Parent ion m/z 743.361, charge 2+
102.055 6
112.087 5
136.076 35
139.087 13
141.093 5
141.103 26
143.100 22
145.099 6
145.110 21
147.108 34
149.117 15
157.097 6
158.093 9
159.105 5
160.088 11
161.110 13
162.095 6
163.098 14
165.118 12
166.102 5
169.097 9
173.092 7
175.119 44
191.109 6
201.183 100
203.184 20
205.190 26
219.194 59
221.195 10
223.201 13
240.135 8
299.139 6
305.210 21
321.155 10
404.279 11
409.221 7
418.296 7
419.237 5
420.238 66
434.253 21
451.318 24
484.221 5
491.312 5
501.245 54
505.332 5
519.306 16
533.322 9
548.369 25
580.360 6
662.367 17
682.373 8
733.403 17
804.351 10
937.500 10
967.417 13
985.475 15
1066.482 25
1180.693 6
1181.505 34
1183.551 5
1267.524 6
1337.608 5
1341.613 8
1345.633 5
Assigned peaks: 420.238 [b1]; 501.245 [y3]; 175.119 [y1]; 136.076 [immonium Y]; 1066.482 [y8]; 305.210 [tag ion]; 519.306 [b2]; 985.475 [b6]; 967.417 [y7]; 321.155 [y2-NH3]; 804.351 [y6]; 158.093 [y1-NH3]; 682.373 [b3]; 484.221 [y3-NH3]; 112.087 [immonium R-NH3]; 491.312 [a2]
Sequence: [iTRAQ8plex]-DVYSTDYYR - 99%
PTMs: an iTRAQ 8-plex tag on the N-terminus
Formula: C60[13C]7H96N15[15N]O22
Monoisotopic mass: 1484.7090 Da
Bonds covered: 5 of 8
Order not fixed by the main ion series: S4-D6

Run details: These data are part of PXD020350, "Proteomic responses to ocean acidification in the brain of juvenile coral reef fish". The sample was sourced from Acanthochromis polyacanthus. Conditions of this sample: material: whole brain; time: juvenile, 5 weeks old; extract: protein, tryptic peptides, SCX fractionated; mixed channels: control and elevated CO2 (short-term, long-term, inter-generational) for sensitive and tolerant parental phenotypes. Enzymatic digestion was performed using trypsin. The measurements were made on Q Exactive HF.